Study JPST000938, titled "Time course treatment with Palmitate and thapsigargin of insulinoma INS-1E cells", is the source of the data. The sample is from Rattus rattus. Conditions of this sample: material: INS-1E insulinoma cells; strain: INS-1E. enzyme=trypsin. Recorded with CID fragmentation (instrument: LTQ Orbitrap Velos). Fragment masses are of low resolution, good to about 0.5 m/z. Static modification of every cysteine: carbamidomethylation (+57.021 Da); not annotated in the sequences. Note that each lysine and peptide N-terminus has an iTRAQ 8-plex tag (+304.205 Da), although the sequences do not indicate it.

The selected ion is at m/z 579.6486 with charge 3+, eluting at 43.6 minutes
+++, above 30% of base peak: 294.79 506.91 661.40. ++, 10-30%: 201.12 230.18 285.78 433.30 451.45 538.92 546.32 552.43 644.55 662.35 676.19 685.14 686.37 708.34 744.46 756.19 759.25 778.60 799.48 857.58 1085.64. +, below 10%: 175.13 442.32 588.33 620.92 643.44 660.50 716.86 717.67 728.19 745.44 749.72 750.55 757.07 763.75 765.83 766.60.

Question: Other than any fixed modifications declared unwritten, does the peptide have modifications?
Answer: Yes. On the peptide: oxidation on M4.

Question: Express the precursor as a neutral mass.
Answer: Neutral mass: 1735.924 Da; formula: (m/z − 1.00728) × 3.

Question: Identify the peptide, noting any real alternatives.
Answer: QLDM[Oxidation]ILDEQRR - very strong, 99%

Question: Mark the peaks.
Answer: 175.13 [y1], 230.18 [y3++], 294.79 [y4++], 433.30 [b1], 442.32 [y3-NH3], 538.92 [y8++], 546.32 [b2], 588.33 [y4], 643.44 [b3-H2O], 661.40 [b3], 662.35 [b3 isotope], 686.37 [y5-NH3]

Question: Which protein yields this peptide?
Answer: Protein ERGIC-53 (Lman1, Q62902, Rattus norvegicus), residues 359 to 369.